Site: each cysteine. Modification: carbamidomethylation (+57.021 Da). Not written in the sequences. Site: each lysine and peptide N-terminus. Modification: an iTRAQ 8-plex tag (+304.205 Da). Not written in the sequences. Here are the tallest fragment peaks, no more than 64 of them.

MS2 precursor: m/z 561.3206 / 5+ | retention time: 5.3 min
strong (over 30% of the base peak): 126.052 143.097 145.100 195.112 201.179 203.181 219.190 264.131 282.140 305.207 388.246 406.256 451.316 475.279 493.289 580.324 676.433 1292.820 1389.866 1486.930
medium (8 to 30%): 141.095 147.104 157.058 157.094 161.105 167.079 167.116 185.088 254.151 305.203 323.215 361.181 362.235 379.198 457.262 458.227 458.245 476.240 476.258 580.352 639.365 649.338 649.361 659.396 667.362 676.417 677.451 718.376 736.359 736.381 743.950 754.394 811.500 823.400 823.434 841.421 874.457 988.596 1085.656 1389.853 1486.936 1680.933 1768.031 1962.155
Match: TSSSSSPPPPSPPPSKPQK
Confidence: secure, 99%
Runners-up: none found
Theoretical neutral mass: 2801.5691 Da
Share of listed intensity explained: 38%
Bonds covered: 12 of 18
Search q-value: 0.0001
Taxon: Arachis hypogaea
Order not fixed by the main ion series: P9-S11, P14-K16, P17-Q18
Peak labels: 379.20 = int SPPP; 406.26 = b1+; 451.32 = y1+; 475.28 = b2-H2O+; 493.29 = b2+; 580.32 = b3+; 639.37 = a4+; 649.34 = b4-H2O+; 659.40 = y3-NH3+; 667.36 = b4+; 676.43 = y3+; 736.38 = b5-H2O+; 743.95 = y8++; 754.39 = b5+; 811.50 = int PPPSK; 823.40 = b6-H2O+; 841.42 = b6+; 1292.82 = y6+; 1389.87 = y7+; 1486.93 = y8+; 1768.03 = y11+; 1962.16 = y13+

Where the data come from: Sampled organism(s): Arachis hypogaea. The sample: run type: fraction series; material: shell; extract: high-pH reversed-phase peptide fraction; itraq channels: mixed treatment conditions. Enzymatic digestion was performed using trypsin. MS/MS acquired on TripleTOF 5600.